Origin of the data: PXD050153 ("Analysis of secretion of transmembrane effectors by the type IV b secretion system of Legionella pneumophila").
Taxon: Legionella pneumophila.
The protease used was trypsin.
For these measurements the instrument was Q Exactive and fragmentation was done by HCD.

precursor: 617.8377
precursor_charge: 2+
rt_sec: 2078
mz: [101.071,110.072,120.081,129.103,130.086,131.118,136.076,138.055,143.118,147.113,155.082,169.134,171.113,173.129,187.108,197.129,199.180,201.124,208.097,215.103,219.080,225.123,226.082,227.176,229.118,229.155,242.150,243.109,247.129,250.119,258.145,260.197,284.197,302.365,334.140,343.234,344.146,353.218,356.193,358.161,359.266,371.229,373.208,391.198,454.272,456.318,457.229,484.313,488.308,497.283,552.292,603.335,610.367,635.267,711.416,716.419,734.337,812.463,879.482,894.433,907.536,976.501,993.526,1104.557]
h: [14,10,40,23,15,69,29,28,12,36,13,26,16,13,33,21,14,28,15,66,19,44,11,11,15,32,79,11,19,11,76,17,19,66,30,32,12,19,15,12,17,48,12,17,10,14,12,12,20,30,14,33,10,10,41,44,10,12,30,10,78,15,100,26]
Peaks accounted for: immonium Q (101.07); y_1-H2O (129.10); y_1-NH3 (130.09); immonium Y (136.08); y_1 (147.11); b_2-NH3 (225.12); b_2 (242.15); y_2 (260.20); DQ(deam)V internal (344.15); b_3 (356.19); IDQ(deam) internal (358.16); y_3 (359.27); NYI internal (391.20); IDQ(deam)V internal (457.23); y_4 (488.31); y_9-H2O++ (552.29); y_5 (603.34); y_6 (716.42); y_7 (879.48); y_8-NH3 (976.50); y_8 (993.53); y_9-NH3 (1104.56)
Candidate peptides:
* IQNYIDQ(deam)VIK (99%)
Formula: C56H91N13O18
Calculated monoisotopic mass: 1233.6605 Da
Precursor mass error: +0.3 ppm
Intensity explained: 37%
Backbone bonds with an ion: 8 of 9
Observed mass: 1233.661 Da